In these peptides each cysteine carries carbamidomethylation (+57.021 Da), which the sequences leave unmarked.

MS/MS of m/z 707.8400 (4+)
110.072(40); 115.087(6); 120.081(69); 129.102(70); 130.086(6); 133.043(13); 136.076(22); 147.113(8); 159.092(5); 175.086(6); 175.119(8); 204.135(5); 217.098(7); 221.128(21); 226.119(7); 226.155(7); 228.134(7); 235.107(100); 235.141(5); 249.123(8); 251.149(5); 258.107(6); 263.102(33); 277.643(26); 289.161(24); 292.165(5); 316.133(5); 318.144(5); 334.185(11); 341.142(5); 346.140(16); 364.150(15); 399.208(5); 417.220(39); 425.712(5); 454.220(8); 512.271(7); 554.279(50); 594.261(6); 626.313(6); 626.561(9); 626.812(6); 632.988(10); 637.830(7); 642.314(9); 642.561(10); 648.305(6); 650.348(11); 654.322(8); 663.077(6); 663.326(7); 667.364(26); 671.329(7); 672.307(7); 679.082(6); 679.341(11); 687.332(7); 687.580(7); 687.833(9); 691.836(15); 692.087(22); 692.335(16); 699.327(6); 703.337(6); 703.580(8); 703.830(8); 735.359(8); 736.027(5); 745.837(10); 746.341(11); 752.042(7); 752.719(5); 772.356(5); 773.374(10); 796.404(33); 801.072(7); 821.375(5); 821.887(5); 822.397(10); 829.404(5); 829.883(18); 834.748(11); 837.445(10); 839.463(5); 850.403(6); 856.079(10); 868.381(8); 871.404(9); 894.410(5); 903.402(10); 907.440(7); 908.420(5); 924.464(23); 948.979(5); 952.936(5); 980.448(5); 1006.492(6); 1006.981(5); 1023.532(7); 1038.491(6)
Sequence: DFTFNKDGFRDFPAM[Oxidation]VQELHQGGR
Chance of being right: 90%
Formula: C125H182N36O38S; Mass error: +6.1 ppm; Source protein: Lysosomal alpha-glucosidase (GAA, P10253); Residues: 413-436; Protein's organism: Homo sapiens; Measured neutral mass: 2827.331 Da
Marked peaks: 235.107 a2, 120.081 Imm-F, 554.279 y5, 110.072 Imm-H, 417.220 y4, 796.404 y7, 263.102 b2, 277.643 y5^2, 667.364 y6, 289.161 y3, 924.464 y8, 692.087 precursor-CH4SO^4 isotope, 221.128 int(FT-CO), 829.883 b14^2, 346.140 b3-H2O, 692.335 precursor-CH4SO^4 2nd isotope, 364.150 b3, 691.836 precursor-CH4SO^4, 334.185 y6^2, 746.341 b12^2 isotope, 822.397 y21^3, 903.402 b15^2, 773.374 y20^3, 642.561 y22^4 isotope, 745.837 b12^2, 856.079 y22^3, 642.314 y22^4, 703.580 precursor-NH3^4, 249.123 int(FT), 175.119 y1, 868.381 b7, 735.359 y19^3, 454.220 y8-NH3^2, 654.322 y17^3, 703.830 precursor-NH3^4 isotope, 907.440 y8-NH3, 228.134 int(VQ), 1023.532 y9, 672.307 b11^2, 512.271 y9^2, 703.337 precursor-H2O^4, 1006.492 y18-CH4SO^2, 1038.491 y18^2, 258.107 int(QE), 679.082 y23^4, 251.149 int(LH), 821.375 b14-NH3^2, 316.133 int(PAM[Oxidation]), 399.208 y4-H2O, 952.936 b16^2

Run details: Material from Homo sapiens was analysed. Experimental condition: material: urine; clinical group: healthy; extract: protein fraction (ultrafiltration retentate, digested); fraction: fraction 7-9; method: LC-MS/MS, Q Exactive. The peptide ions were fragmented by HCD.